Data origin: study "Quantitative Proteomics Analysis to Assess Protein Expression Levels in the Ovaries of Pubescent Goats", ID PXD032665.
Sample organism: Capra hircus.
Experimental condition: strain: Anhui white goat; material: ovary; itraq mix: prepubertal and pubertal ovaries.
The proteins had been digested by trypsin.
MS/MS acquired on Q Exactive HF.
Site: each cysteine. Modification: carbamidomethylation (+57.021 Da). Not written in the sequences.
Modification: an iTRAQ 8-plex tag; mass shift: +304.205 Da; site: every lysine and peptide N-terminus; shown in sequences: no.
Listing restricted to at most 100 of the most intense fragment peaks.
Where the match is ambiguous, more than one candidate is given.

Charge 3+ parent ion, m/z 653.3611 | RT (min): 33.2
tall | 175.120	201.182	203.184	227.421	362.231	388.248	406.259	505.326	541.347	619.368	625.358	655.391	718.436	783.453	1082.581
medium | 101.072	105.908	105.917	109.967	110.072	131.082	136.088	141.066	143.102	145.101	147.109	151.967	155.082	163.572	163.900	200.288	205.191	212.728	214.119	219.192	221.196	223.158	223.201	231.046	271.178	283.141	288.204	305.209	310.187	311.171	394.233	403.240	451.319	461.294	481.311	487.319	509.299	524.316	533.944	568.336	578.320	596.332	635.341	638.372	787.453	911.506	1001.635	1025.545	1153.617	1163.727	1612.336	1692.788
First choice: TVNVSAGGGGAQNPGVLR - 99%
Elemental formula: C75[13C]7H140N27[15N]O27 | Error: -1.7 ppm | Explained intensity: 49% | Cleavages seen: 13 of 17 | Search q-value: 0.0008 | Residues whose order the peaks leave open: G10-A11, P14-V16
Assignments: immonium Q at 101.072, internal PG at 155.082, y1 at 175.120, internal VN at 214.119, y5(2+) at 271.178, y2 at 288.204, b1 at 406.259, b2-H2O at 487.319, b2 at 505.326, y5-NH3 at 524.316, y5 at 541.347, b3 at 619.368, y6-NH3 at 638.372, y6 at 655.391, b4 at 718.436, y7 at 783.453, b5-H2O at 787.453, y9 at 911.506, y11 at 1025.545, y12 at 1082.581, y13 at 1153.617